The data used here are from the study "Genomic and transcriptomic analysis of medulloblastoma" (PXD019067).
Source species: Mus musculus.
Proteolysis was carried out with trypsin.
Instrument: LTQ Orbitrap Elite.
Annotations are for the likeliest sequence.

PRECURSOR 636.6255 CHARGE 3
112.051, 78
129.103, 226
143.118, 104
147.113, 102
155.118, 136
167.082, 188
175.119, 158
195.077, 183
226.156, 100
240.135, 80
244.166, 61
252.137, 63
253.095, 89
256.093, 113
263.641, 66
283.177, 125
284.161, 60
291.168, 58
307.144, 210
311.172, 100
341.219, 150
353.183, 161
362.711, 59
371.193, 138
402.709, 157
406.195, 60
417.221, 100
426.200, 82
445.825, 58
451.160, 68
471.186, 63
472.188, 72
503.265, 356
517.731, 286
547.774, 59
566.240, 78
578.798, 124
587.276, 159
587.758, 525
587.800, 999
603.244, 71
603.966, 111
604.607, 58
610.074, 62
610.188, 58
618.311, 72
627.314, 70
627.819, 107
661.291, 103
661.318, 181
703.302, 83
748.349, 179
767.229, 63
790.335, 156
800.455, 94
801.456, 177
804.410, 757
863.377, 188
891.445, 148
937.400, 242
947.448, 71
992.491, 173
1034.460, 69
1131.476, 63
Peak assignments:
y1-H2O 129.103
y1 147.113
b2 226.156
y4++ 252.137
y2 307.144
y4 503.265
b10++ 603.244
parent-H3PO4+++ 603.966
b12++ 703.302
y8 947.448
Likeliest peptide: KPRPS[Phospho]EADDESLPVC[Carbamidomethyl]K [0.90]
Mods: phosphorylation on S5 and carbamidomethylation on C15
Formula: C76H127N22O31PS
Calculated mass: 1906.8496 Da
Precursor error: +2.7 ppm
Protein: Ribonuclease P protein subunit p30 (Rpp30, O88796)
Species: Mus musculus
Neutral mass: 1906.855 Da